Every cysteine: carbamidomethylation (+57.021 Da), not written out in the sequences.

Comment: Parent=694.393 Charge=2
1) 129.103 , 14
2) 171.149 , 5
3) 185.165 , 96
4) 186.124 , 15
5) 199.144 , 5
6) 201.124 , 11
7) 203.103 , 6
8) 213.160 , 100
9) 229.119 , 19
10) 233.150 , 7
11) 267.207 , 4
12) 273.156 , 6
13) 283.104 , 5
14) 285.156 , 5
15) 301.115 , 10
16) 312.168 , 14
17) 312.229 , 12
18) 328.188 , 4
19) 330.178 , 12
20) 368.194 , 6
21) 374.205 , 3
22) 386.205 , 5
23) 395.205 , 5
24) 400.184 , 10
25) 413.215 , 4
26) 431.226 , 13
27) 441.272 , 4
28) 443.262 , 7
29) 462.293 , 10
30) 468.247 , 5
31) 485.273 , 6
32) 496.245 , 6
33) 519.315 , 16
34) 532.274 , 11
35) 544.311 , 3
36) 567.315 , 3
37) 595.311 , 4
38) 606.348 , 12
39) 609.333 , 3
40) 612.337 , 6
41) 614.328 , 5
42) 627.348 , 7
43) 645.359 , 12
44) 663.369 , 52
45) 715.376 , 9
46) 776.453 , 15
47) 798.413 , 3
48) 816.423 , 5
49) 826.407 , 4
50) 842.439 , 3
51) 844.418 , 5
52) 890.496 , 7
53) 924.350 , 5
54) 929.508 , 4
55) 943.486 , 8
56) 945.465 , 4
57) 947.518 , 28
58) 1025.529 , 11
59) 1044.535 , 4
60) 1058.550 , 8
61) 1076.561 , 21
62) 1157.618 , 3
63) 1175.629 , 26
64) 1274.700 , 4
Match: IVVEGNIGSGKTTL
Confidence: 0.99
Elemental formula: C60H106N16O21; Bonds covered: 11 of 13; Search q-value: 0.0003; Species: Caenorhabditis elegans; Measured neutral mass: 1386.771 Da; Order taken from the database: K11-T12, T13-L14
Explained peaks: 233.150 is y2; 462.293 is y4; 519.315 is y5; 606.348 is y6; 663.369 is y7; 776.453 is y8; 890.496 is y9; 947.518 is y10; 1076.561 is y11; 1175.629 is y12; 1274.700 is y13; 213.160 is b2; 312.229 is b3; 441.272 is b4; 612.337 is b6; 645.359 is y7-H2O; 929.508 is y10-H2O; 1058.550 is y11-H2O; 1157.618 is y12-H2O; 595.311 is b6-NH3; 185.165 is a2; 171.149 is int(VV-CO); 186.124 is int(GK); 199.144 is int(VV); 201.124 is int(VE-CO); 203.103 is int(TT); 229.119 is int(VE); 273.156 is int(SGK); 283.104 is int(EGN-H2O); 285.156 is int(GNI); 301.115 is int(EGN); 328.188 is int(VVE); 330.178 is int(GSGK); 374.205 is int(SGKT); 400.184 is int(VEGN)

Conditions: Species: Caenorhabditis elegans. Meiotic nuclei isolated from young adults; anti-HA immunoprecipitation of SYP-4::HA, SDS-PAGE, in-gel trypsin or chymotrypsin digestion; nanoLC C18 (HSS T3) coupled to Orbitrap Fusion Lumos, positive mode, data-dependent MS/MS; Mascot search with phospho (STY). Recorded for this sample: strain: syp-4::ha(ie29); gfp::cosa-1(meIs8); genotype: HA-tagged SYP-4, GFP-tagged COSA-1; material: meiotic nuclei from germline; time: young adult (48 hours after L1); medium: peptone-enriched nematode growth medium with E. coli OP50; treatment: bait: anti-HA antibody (SYP-4::HA); extract: anti-HA immunoprecipitation, in-gel digestion. The proteins had been digested by chymotrypsin.